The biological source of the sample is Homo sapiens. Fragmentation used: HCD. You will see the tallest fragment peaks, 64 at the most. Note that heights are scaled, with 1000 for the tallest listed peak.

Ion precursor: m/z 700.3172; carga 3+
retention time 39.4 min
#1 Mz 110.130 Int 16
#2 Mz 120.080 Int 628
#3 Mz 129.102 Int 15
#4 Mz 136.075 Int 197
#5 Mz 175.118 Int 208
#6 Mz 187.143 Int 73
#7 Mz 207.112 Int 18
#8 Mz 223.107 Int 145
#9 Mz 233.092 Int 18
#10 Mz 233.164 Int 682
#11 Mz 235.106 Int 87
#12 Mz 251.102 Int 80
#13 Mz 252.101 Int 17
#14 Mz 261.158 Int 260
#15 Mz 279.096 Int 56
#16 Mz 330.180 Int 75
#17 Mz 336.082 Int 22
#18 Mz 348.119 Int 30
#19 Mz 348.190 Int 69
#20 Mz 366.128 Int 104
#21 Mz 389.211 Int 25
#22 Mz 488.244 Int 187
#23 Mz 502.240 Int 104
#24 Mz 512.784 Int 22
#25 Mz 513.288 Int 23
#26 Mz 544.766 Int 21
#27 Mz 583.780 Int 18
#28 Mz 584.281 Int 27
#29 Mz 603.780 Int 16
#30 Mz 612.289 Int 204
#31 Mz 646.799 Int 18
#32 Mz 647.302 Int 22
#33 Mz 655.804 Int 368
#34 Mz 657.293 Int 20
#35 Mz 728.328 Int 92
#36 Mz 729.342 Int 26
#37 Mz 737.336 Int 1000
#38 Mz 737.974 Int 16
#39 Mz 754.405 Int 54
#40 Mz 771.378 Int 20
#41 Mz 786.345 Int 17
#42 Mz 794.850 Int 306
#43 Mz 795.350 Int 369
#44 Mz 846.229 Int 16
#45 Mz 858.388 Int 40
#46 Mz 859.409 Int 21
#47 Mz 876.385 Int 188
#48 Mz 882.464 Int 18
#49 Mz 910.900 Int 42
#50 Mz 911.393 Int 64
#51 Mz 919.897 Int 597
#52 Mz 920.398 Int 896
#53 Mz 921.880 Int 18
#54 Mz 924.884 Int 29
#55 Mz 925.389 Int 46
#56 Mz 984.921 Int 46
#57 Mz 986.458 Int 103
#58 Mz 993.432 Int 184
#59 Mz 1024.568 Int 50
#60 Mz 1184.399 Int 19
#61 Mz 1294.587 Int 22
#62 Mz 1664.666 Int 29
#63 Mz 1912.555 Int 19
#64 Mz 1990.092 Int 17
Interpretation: IFSYDYSGYGASSGRPSER, probability 99%
Chemical formula: C92H131N25O32
Calculated monoisotopic mass: 2097.9392 Da
Precursor mass error: -4.5 ppm
Bond coverage: 10 of 18
Organism: Homo sapiens
What each peak is: 175.118 (y1), 488.244 (y4), 583.780 (y11++), 612.289 (y12++), 655.804 (y13++), 737.336 (y14++), 794.850 (y15++), 919.897 (y17++), 993.432 (y18++), 261.158 (b2), 348.190 (b3), 771.378 (y7-NH3), 986.458 (y10-NH3), 603.780 (y12-NH3++), 646.799 (y13-H2O++), 728.328 (y14-H2O++), 984.921 (y18-NH3++), 330.180 (b3-H2O), 233.164 (a2), 207.112 (int. FS-CO), 223.107 (int. SY-CO), 233.092 (int. SY-H2O), 235.106 (int. FS), 251.102 (int. SY), 279.096 (int. YD), 348.119 (int. SYD-H2O), 366.128 (int. SYD), 120.080 (Imm-F), 136.075 (Imm-Y), 647.302 (y13-H2O++ M+1), 795.350 (y15++ M+1), 920.398 (y17++ M+1)